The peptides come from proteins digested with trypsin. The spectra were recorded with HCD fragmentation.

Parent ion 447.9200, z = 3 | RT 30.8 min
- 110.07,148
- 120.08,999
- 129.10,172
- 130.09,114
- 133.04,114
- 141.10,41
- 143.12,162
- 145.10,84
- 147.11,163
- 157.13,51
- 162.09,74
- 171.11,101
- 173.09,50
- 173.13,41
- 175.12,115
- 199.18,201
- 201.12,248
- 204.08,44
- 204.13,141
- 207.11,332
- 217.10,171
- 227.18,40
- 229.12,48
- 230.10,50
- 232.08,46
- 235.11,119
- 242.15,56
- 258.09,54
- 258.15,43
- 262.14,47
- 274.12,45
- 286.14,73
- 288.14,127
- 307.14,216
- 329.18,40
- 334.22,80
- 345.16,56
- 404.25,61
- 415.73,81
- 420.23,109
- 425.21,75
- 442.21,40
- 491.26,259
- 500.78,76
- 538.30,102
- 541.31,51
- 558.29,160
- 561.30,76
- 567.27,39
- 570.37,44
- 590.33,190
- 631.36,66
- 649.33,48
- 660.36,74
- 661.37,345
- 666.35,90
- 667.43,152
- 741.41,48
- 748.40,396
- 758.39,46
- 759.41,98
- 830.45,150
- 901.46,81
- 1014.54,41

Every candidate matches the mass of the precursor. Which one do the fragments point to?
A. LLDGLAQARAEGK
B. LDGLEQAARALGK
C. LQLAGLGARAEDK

Option A: LLDGLAQARAEGK. Matched b and y ions per candidate: 9 for A, 4 for B and 3 for C.

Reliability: firm, 99%
Ion assignments:
mz,ion
147.11,y1
204.13,y2
631.36,y6
759.41,y7
830.45,y8
415.73,y8++
500.78,y10++
558.29,y11++
227.18,b2
129.10,y1-H2O
130.09,y1-NH3
561.30,b11-NH3++
199.18,a2
Likely also present: FSAVALC(cam)K (2+), giving b2 235.11, y2 307.14, y3 420.23, y4 491.26, y5 590.33, y6 661.37, y7 748.40